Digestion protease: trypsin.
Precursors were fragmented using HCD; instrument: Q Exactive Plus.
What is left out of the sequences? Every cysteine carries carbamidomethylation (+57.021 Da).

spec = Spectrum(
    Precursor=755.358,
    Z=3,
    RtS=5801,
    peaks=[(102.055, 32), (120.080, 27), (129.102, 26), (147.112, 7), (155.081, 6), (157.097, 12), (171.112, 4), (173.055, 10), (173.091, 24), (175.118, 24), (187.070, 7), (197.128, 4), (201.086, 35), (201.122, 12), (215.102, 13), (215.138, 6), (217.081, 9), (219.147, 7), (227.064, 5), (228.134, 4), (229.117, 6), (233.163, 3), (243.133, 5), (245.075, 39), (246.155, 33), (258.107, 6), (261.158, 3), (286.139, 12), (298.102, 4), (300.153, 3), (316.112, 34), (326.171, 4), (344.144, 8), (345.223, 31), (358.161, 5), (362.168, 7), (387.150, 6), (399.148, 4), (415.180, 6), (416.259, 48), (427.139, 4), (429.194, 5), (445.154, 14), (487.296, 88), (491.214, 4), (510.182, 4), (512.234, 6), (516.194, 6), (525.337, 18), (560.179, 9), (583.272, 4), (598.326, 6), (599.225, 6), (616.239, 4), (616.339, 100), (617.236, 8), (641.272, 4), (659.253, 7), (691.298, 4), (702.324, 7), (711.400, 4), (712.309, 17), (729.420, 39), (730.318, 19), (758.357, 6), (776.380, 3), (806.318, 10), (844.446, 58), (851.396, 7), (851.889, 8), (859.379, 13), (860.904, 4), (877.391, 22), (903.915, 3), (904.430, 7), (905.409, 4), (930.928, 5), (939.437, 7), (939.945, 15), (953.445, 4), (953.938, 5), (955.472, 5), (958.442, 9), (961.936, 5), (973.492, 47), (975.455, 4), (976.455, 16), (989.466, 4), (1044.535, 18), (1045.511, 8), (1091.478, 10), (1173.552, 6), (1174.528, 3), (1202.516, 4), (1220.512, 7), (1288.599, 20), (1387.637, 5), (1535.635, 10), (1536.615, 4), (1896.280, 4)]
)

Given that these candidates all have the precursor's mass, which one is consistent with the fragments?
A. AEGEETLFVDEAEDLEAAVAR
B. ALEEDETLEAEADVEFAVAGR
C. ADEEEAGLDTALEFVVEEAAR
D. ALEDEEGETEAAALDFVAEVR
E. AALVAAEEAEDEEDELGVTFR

Candidate A, AEGEETLFVDEAEDLEAAVAR.

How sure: 0.99
Fragment matches: imm E 102.06 | imm F 120.08 | internal AV 171.11 | a2 173.09 | y1 175.12 | internal EG 187.07 | internal TL-H2O 197.13 | b2 201.09 | internal DL-CO 201.12 | internal VD 215.10 | internal TL 215.14 | internal DE-CO 217.08 | internal DE-H2O 227.06 | internal DL 229.12 | internal LF-CO 233.16 | internal LE 243.13 | internal DE 245.08 | y2 246.16 | b3 258.11 | internal LF 261.16 | internal EGE-H2O 298.10 | internal EGE 316.11 | internal VDE 344.14 | y3 345.22 | internal EDL 358.16 | internal FVD 362.17 | b4 387.15 | internal VDEA 415.18 | y4 416.26 | internal AEDL 429.19 | internal EGEE 445.15 | y5 487.30 | internal FVDE 491.21 | b5 516.19 | y6-H2O 598.33 | b6-H2O 599.23 | y6 616.34 | b6 617.24 | a7 702.32 | b7-H2O 712.31 | y7 729.42 | b7 730.32 | y8 844.45 | b8-H2O 859.38 | b8 877.39 | y9-H2O 955.47 | b9-H2O 958.44 | y9 973.49 | b9 976.46 | y10 1044.54 | b10 1091.48 | y11 1173.55 | b11-H2O 1202.52 | b11 1220.51 | y12 1288.60 | b14 1535.64